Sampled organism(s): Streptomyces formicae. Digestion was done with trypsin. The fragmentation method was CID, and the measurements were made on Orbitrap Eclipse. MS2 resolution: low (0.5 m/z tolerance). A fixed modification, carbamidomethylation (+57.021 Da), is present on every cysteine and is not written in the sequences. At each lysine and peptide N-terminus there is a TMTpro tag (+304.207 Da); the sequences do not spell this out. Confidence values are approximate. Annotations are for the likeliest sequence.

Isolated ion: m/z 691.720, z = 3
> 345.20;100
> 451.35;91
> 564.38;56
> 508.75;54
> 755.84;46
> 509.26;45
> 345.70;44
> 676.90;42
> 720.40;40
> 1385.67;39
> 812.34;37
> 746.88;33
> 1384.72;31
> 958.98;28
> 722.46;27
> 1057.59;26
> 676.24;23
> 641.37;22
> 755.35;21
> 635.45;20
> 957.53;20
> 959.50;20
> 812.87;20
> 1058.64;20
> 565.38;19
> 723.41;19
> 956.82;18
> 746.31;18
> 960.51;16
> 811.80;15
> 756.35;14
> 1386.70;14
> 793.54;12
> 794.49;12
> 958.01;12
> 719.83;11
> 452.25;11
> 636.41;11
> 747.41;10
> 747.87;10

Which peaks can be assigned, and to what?
451.35 y1 +K | 564.38 y2 +L | 635.45 y3 +A | 722.46 y4 +S | 793.54 y5 +A | 1057.59 y7 +TY | 1384.72 y10 +PDD | 345.20 b3++ +RLD | 508.75 b6++ +PDD | 676.24 b9++ +TYA | 719.83 b10++ +S | 755.84 b11++ +A | 812.34 b12++ +L | 746.31 b11-H2O++ | 452.25 y1 isotope | 565.38 y2 isotope | 636.41 y3 isotope | 1058.64 y7 isotope

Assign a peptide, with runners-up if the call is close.
1. RLDPDDTYASALK: high, 99%